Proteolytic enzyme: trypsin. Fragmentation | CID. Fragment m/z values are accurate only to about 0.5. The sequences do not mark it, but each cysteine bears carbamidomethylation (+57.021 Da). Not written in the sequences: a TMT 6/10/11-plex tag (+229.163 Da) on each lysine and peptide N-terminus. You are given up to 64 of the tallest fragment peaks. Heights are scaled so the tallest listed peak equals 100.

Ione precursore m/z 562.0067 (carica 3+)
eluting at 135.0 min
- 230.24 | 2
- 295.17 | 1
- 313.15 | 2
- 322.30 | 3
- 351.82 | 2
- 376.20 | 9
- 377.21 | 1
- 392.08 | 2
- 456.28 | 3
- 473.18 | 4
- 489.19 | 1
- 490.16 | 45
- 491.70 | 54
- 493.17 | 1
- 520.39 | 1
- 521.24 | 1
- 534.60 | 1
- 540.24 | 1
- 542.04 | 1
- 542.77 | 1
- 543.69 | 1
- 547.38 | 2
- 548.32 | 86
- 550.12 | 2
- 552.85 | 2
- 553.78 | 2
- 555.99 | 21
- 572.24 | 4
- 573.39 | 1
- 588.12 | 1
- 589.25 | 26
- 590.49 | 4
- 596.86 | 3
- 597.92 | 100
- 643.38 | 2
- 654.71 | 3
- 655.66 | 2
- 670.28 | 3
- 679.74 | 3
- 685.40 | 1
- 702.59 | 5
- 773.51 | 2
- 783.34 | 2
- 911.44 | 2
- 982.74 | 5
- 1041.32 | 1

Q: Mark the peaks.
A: {"376.20": "y1 +K", "490.16": "y2 +N", "589.25": "y3 +V", "702.59": "y4 +L", "670.28": "b4", "783.34": "b5 +I", "392.08": "b5(2+)", "456.28": "b6(2+) +Q", "491.70": "b7(2+) +A", "548.32": "b8(2+) +L", "597.92": "b9(2+) +V", "654.71": "b10(2+) +N", "473.18": "y2-17", "555.99": "parent-18(3+)", "377.21": "y1 isotope"}

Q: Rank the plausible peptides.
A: DPVEIQALVNK
Confidence: very high